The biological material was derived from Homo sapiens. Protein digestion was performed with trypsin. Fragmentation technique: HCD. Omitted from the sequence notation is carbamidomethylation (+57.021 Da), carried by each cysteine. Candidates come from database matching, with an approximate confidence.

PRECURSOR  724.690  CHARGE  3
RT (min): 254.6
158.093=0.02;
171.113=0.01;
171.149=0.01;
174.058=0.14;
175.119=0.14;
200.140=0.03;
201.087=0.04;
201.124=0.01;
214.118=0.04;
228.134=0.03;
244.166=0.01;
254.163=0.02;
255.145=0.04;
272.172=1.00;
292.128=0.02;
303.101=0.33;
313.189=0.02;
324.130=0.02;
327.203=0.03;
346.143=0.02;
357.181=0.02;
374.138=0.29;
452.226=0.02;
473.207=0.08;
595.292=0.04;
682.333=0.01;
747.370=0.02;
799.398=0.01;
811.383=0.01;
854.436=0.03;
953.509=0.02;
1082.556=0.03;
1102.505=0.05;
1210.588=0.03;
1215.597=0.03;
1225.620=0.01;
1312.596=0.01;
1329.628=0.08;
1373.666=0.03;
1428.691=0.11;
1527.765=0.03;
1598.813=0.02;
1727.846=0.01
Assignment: (+42.01)-MEAVVNLYQEVMKHADPR
Certainty: 0.99
Mods: acetylation on the N-terminus
Elemental formula: C94H150N26O29S2
Bond coverage: 9 of 17
Source protein: Very long chain fatty acid elongase 1 (ELOVL1, Q9BW60)
Protein positions: 1-18
Neutral mass: 2171.048 Da
Order taken from the database: V5-L7, Y8-V11, M12-K13, H14-D16
Fragment annotation: 158.093 [y(1)-17] | 171.113 [int. AV] | 174.058 [b(1)] | 175.119 [y(1)] | 200.140 [int. NL-28] | 201.087 [int. EA] | 214.118 [int. VN] | 228.134 [int. NL] | 254.163 [y(2)-18] | 255.145 [y(2)-17] | 272.172 [y(2)] | 292.128 [int. YQ] | 303.101 [b(2)] | 313.189 [int. VVN] | 324.130 [int. HAD] | 327.203 [int. VNL] | 346.143 [a(3)] | 374.138 [b(3)] | 452.226 [int. KHAD] | 473.207 [b(4)] | 595.292 [y(5)] | 799.398 [b(7)] | 854.436 [y(7)] | 1373.666 [y(11)]